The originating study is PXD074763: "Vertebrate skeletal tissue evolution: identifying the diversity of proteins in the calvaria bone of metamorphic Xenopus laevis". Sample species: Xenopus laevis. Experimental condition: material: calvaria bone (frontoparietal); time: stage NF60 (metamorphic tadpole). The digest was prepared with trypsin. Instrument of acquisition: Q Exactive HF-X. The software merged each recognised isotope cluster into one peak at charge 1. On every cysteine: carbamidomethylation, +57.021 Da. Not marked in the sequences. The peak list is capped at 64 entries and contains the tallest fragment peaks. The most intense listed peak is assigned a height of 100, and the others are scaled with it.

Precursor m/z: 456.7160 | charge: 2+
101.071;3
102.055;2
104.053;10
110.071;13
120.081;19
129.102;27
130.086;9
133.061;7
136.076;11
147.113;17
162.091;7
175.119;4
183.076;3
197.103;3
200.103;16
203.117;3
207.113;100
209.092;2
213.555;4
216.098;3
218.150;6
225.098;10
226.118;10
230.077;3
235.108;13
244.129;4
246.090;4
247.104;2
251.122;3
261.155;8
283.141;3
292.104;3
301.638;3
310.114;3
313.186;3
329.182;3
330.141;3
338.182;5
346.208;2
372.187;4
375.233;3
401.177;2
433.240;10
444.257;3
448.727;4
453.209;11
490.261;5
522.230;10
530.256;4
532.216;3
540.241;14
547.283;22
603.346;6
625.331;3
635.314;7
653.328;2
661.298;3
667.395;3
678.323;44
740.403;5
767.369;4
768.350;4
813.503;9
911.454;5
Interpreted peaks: immonium Q = 101.071, immonium M = 104.053, immonium F = 120.081, y1-H2O = 129.102, y1-NH3 = 130.086, y1 = 147.113, int(QA) = 200.103, a2 = 207.113, int(SQ) = 216.098, y2 = 218.150, b2 = 235.108, int(MN) = 246.090, y3-NH3 = 329.182, int(NSQ) = 330.141, y3 = 346.208, int(NSQA) = 401.177, y4 = 433.240, y5-NH3 = 530.256, y5 = 547.283, y6-NH3 = 661.298, y6 = 678.323
Proposed peptides:
  SFMNSQAK (0.99)
Modifications: none | Elemental formula: C38H61N11O13S | Monoisotopic mass: 911.4171 Da | Explained intensity: 59% | Cleavages seen: 6 of 7 | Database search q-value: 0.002 | Order not fixed by the main ion series: S1-F2